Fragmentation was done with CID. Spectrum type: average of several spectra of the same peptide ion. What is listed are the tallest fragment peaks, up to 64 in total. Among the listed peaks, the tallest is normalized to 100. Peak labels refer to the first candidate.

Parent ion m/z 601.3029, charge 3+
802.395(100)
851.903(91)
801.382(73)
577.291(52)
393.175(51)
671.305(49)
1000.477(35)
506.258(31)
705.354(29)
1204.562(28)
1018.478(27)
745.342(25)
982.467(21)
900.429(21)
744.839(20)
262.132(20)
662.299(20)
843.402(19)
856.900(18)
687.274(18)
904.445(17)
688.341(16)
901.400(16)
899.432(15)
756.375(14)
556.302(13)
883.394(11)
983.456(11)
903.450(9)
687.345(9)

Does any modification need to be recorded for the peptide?
None.

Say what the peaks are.
262.13,y2
393.18,y3
506.26,y4
577.29,y5
662.30,y11-H2O++
671.31,y11++
687.35,y6-H2O
688.34,y6-NH3
705.35,y6
744.84,y12++
745.34,y12++ iso1
801.38,y13++
802.40,y7
843.40,y14-NH3++
851.90,y14++
899.43,b7
903.45,y8
982.47,b8-H2O
983.46,b8-H2O iso1
1000.48,b8
1018.48,y9
1204.56,y10

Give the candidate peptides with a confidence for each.
1. VTLFHWDTPQALMDK (99%)